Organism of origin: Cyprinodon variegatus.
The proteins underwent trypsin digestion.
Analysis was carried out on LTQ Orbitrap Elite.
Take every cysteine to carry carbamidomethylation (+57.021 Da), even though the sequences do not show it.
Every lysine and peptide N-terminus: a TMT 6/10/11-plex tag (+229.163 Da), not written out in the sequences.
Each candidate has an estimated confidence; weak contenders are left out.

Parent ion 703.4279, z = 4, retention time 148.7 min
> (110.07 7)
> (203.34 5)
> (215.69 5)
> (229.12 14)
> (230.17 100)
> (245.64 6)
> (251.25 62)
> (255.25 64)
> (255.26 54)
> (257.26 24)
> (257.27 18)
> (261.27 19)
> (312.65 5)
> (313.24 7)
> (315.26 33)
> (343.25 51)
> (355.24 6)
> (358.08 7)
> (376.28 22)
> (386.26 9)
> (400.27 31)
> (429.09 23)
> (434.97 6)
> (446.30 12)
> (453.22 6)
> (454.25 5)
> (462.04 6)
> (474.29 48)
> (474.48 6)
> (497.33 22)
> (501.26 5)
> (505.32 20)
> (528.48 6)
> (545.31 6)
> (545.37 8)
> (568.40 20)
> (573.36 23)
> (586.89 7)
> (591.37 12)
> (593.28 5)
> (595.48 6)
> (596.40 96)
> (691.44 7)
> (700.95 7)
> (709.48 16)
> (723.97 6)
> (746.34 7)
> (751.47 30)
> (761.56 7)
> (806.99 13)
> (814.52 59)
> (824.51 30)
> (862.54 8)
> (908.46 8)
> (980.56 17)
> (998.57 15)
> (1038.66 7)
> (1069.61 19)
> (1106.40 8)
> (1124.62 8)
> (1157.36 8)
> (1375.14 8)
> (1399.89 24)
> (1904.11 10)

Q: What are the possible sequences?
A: IGPVLDSSALQTEVKPVLEK
Chance of being right: 99%

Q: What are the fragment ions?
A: cleaved tag at 230.17; a1 at 315.26; b1 at 343.25; y1 at 376.28; b2 at 400.27; b3 at 497.33; y2 at 505.32; a4 at 568.40; b4 at 596.40; y8-H2O²⁺ at 691.44; b5 at 709.48; y5 at 814.52; b6 at 824.51; y11-H2O²⁺ at 862.54; b8-H2O at 980.56; b8 at 998.57; b9 at 1069.61; y8 at 1399.89

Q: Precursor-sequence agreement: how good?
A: With a calculated m/z of 703.4266, the error comes to +1.8 ppm.